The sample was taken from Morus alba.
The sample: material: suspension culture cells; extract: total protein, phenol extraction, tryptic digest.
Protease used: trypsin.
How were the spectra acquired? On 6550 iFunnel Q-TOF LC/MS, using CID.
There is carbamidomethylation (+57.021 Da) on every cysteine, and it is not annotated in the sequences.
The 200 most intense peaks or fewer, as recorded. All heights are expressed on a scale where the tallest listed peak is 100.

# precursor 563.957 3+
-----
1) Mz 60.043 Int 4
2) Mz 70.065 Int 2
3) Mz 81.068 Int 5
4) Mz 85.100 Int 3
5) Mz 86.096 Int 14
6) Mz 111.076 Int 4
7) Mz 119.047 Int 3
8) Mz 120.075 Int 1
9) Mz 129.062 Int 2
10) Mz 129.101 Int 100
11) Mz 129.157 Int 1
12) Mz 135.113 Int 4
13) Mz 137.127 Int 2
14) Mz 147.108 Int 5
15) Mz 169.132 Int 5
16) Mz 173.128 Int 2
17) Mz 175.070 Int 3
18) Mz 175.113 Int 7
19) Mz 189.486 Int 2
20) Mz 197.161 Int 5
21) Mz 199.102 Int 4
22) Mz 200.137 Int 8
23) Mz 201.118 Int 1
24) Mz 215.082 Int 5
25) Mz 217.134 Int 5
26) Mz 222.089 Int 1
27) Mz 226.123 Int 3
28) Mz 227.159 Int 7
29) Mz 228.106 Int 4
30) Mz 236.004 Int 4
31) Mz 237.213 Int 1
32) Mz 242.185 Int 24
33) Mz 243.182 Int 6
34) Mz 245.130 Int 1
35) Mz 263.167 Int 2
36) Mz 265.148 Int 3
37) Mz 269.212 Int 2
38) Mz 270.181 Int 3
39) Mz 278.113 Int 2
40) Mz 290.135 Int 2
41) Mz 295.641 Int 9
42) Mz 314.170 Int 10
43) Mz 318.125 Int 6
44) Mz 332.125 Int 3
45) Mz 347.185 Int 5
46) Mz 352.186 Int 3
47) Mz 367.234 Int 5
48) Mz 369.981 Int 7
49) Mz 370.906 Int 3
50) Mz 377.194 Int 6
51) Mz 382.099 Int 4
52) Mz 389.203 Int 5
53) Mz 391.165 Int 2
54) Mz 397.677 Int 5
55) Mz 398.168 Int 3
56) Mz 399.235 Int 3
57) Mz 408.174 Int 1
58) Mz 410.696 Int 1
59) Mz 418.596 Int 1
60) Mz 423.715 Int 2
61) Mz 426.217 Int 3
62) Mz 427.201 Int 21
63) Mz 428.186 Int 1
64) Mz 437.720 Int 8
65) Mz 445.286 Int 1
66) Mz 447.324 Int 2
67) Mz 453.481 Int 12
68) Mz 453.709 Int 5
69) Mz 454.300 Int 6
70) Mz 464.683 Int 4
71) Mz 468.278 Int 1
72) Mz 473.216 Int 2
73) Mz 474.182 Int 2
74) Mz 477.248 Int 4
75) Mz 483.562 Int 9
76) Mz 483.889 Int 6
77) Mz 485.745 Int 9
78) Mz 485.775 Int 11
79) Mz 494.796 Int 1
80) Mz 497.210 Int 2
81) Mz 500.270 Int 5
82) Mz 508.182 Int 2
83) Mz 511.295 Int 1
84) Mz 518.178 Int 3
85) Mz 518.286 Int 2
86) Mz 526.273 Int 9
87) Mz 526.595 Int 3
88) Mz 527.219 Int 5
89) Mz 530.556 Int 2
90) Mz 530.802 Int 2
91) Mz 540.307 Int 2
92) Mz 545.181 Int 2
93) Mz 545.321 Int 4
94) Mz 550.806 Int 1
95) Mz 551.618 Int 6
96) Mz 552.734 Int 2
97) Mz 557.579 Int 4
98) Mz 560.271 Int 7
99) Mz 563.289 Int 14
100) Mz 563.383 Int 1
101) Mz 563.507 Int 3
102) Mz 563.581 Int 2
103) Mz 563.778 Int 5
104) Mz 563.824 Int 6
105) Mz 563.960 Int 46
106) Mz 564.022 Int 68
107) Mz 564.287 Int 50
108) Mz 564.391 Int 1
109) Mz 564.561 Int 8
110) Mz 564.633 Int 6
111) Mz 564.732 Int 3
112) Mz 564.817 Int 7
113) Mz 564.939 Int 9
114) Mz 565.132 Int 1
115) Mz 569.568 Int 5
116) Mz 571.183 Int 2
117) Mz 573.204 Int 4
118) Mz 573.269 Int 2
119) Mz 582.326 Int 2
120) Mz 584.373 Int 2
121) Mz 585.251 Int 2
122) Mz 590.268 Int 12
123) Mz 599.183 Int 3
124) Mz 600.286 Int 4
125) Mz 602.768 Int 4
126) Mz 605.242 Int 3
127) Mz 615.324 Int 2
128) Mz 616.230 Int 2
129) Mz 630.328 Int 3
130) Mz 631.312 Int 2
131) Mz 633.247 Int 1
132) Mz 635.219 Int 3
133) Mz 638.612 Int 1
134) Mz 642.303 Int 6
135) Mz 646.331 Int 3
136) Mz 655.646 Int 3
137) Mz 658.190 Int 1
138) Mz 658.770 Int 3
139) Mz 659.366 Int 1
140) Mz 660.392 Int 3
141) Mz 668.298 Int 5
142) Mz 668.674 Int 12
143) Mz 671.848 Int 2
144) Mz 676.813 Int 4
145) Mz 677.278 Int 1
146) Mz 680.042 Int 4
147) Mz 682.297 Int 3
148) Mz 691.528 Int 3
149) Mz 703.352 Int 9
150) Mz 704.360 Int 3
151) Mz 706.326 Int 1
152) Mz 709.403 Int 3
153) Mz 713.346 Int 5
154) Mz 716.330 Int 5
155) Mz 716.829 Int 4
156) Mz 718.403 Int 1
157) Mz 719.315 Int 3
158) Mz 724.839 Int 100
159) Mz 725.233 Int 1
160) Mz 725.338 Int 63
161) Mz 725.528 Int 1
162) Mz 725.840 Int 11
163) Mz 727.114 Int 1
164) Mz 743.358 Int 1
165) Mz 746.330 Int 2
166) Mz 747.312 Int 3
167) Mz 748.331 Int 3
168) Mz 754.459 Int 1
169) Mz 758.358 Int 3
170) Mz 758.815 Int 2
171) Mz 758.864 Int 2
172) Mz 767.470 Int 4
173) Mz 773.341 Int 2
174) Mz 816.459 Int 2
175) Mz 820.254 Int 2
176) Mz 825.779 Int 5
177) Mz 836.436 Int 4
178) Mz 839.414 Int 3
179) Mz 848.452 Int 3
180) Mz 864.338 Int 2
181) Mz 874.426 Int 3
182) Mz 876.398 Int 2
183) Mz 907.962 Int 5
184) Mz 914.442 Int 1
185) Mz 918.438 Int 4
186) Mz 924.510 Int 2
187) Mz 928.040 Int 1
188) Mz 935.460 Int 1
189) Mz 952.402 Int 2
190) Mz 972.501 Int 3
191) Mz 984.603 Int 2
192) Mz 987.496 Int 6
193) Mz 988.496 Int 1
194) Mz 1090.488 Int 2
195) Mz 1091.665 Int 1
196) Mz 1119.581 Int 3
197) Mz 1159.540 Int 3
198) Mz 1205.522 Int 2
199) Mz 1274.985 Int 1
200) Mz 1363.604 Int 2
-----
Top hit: LKPFNCNLLYHDR (prob. 90%)
Modifications: only the fixed ones | Chemical formula: C76H116N22O20S | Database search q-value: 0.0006 | Order not fixed by the main ion series: L1-K2, P3-F4, C6-N7, H11-R13
Fragment matches:
70.065 Imm-P
86.096 Imm-L/I
242.185 b2+
295.641 y4++
352.186 y5++
427.201 y3+
437.720 b7++
483.562 y11+++
485.745 b8-NH3++
550.806 b9++
563.960 prec+++
590.268 y4+
602.768 y9++
633.247 int(PFNCN)
703.352 y5+
704.360 y5+ M+1
716.330 y11-NH3++
716.829 y11-NH3++ M+1
724.839 y11++
725.338 y11++ M+1
725.840 y11++ M+2
743.358 b6-NH3+
746.330 int(PFNCNL)
874.426 b7+
987.496 b8+
988.496 b8+ M+1
1090.488 y8+